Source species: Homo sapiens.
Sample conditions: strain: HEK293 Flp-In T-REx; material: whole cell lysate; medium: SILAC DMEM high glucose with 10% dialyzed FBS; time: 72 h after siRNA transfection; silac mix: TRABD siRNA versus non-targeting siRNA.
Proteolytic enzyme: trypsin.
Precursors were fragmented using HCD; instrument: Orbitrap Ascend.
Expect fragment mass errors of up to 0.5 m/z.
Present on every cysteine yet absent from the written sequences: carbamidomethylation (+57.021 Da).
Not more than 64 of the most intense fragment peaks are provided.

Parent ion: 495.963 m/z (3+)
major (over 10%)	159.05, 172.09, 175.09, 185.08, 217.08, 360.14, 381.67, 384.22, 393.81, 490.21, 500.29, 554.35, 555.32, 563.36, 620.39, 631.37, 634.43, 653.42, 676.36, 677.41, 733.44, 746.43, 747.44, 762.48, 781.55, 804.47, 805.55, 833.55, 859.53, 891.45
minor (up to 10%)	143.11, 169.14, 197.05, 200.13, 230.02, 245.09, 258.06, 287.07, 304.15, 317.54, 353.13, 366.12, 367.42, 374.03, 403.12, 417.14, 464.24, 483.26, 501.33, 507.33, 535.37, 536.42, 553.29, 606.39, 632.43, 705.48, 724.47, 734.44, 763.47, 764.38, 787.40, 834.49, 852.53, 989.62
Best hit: TR(+10.01)PVVAAGAVGLAQR(+10.01)
Chance of being right: 99%
Modifications: a heavy SILAC label on R2 and a heavy SILAC label on R15 | Explained intensity: 37% | Measured neutral mass: 1484.867 Da
Marked peaks:
mz,ion
185.08,y1
353.13,b7 2+
381.67,b8 2+
384.22,y3
464.24,b4
490.21,prec-H2O 3+
535.37,a5
554.35,y5
555.32,y5 M+1
563.36,b5
606.39,a6
634.43,b6
653.42,y6
705.48,b7
724.47,y7
762.48,b8
763.47,b8 M+1
781.55,y8
833.55,b9
834.49,b9 M+1
852.53,y9
989.62,b11